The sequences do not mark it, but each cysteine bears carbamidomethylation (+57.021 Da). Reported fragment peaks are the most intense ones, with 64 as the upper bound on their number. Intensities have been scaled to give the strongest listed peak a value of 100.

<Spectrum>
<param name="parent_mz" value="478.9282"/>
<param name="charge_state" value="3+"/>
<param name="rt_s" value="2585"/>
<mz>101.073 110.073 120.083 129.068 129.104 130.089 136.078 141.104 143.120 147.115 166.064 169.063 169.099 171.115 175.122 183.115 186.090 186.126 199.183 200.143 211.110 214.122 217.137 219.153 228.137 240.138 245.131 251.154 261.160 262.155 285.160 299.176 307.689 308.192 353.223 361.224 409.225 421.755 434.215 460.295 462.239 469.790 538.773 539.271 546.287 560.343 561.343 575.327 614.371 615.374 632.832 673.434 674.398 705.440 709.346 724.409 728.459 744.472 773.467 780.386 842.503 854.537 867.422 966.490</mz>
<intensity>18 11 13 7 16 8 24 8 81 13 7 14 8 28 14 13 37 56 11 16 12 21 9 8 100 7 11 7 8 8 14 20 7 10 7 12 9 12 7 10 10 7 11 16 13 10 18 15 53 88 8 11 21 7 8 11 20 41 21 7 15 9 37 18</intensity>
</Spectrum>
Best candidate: AVGLQVSAYHFSR [99%]
Mods: none
Monoisotopic mass: 1433.7415 Da
Error: +14.8 ppm
Bond coverage: 10 of 12
Source protein: Uncharacterized protein (CKN69_01015, A0A7Z8D1Q5)
Organism: Carnobacterium divergens
Precursor neutral mass: 1433.763 Da
Residues whose order the peaks leave open: A1-V2, L4-Q5
Peak labels:
b3: 228.14
a2: 143.12
y7: 867.42
b2: 171.12
Imm-Y: 136.08
internal GLQ: 299.18
y8: 966.49
Imm-Q: 101.07
y9-NH3²⁺: 539.27
a3: 200.14
y1: 175.12
Imm-F: 120.08
y4: 546.29
y2-NH3: 245.13
y9-H2O²⁺: 538.77
Imm-H: 110.07
y3: 409.23
y5: 709.35
y2: 262.16
y11²⁺: 632.83
y6: 780.39
y7²⁺: 434.22
Probably co-isolated: GQVVLWEK, 2+, precursor 479.78. Ions: y1 147.12, b2 186.09, b3 285.16, y3 462.24, y4 575.33, y5 674.40, y6 773.47

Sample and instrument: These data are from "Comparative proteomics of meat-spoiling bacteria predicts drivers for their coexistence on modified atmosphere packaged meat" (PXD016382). Recorded for this sample: material: bacterial cells; medium: meat simulation medium; time: exponential growth phase. Enzyme: trypsin. MS instrument: Q Exactive HF-X | fragmentation: HCD.